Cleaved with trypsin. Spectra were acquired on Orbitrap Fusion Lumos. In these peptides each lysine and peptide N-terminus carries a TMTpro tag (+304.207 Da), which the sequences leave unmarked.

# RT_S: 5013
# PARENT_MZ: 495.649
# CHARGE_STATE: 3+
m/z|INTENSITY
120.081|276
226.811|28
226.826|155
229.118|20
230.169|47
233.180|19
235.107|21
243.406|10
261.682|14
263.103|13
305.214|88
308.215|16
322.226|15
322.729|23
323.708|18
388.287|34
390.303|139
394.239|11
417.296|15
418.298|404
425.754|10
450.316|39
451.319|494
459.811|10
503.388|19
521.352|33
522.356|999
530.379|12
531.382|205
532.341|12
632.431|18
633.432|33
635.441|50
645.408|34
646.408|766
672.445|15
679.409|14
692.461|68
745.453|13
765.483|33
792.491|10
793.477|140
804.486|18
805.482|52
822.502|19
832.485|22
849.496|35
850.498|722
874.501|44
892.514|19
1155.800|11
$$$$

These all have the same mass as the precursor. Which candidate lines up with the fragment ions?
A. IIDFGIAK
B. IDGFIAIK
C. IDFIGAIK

IIDFGIAK (A). b and y ions that find a matching peak: 10 for A, 4 for B and 6 for C.

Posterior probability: 99%
Peak assignments:
mz,ion
522.356,y2
646.408,b3
850.498,b5
451.319,y1
418.298,b1
120.081,imm(F)
531.382,b2
793.477,b4
390.303,a1
305.214,tag ion
692.461,y4
635.441,y3
765.483,a4
832.485,b5-H2O
235.107,DF-CO internal
229.118,ID internal
822.502,y5-NH3
503.388,a2
261.682,y2++
263.103,DF internal